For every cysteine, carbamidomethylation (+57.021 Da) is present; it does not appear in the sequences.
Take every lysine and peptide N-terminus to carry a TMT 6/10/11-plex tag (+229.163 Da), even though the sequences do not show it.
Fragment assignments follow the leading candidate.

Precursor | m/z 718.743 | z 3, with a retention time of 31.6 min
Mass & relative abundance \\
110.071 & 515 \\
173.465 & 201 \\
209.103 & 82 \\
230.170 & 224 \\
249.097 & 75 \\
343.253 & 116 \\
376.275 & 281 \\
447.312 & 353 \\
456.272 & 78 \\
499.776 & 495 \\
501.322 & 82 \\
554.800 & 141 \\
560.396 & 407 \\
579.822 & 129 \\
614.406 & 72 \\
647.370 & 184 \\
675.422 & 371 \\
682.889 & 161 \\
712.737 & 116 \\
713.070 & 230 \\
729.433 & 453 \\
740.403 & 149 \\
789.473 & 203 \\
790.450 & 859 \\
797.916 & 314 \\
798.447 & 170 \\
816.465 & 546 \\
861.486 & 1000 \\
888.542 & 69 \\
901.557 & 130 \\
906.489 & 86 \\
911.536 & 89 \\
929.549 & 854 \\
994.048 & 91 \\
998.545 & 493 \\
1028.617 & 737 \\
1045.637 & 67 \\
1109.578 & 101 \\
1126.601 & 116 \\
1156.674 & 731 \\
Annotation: 110.071 [imm(H)] | 209.103 [internal HA] | 230.170 [tag ion] | 343.253 [b1] | 376.275 [y1] | 447.312 [y2] | 499.776 [y7 2+] | 501.322 [b3] | 554.800 [y8-H2O 2+] | 560.396 [y3] | 614.406 [b4] | 647.370 [b10 2+] | 675.422 [y4] | 682.889 [b11 2+] | 712.737 [precursor-H2O 3+] | 713.070 [precursor-NH3 3+] | 729.433 [b5] | 740.403 [b12 2+] | 790.450 [y5] | 797.916 [b13 2+] | 798.447 [b6-H2O] | 816.465 [b6] | 861.486 [y6] | 901.557 [a7] | 906.489 [y15 2+] | 911.536 [b7-H2O] | 929.549 [b7] | 998.545 [y7] | 1028.617 [b8] | 1109.578 [y8-NH3] | 1126.601 [y8] | 1156.674 [b9]
Proposed sequence: IGTLDSLVQHADDLAK
Conf.: firm
Calculated mass: 2153.2098 Da | Intensity explained: 92% | Bonds covered: 14 of 15 | Protein: V-type proton ATPase subunit C (CTHT_0059350, G0SEQ7) | Protein positions: 45-60 | Organism: Chaetomium thermophilum | Residues whose order the peaks leave open: G2-T3

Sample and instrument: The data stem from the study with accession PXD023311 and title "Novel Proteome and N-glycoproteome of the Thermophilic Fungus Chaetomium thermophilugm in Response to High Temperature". The sample was taken from Thermochaetoides thermophila. Conditions of this sample: strain: CGMCC 3.17990; material: mycelium; medium: CCM medium; time: 3 days growth; temperature: 30, 50 and 55 °C mixed in one TMT set; fraction: 2. Protease used: trypsin. Spectra from Q Exactive Plus, fragmentation method HCD.